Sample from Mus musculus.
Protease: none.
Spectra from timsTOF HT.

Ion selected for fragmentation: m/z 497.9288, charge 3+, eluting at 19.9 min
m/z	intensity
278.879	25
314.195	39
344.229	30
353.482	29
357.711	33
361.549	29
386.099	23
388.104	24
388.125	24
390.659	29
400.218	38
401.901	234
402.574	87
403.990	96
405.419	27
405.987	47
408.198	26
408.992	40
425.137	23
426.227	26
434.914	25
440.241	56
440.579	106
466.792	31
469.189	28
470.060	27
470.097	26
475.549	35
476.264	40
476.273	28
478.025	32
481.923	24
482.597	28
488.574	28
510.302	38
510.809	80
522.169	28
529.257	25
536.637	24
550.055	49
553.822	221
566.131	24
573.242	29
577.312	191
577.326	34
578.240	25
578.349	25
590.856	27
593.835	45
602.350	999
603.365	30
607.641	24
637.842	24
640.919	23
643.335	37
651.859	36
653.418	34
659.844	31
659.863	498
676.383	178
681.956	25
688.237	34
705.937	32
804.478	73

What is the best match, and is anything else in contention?
- [Acetyl]-MDPSSKKVTGRLM: almost certain, 99%

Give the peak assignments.
602.350 -> y11++; 659.863 -> y12++; 401.901 -> y11+++; 553.822 -> y10++; 577.312 -> y5; 676.383 -> y6; 804.478 -> y7; 440.241 -> y12+++; 593.835 -> y11-NH3++; 476.264 -> y4; 510.302 -> y9++; 400.218 -> internal PSSK; 466.792 -> y8++; 344.229 -> internal SKK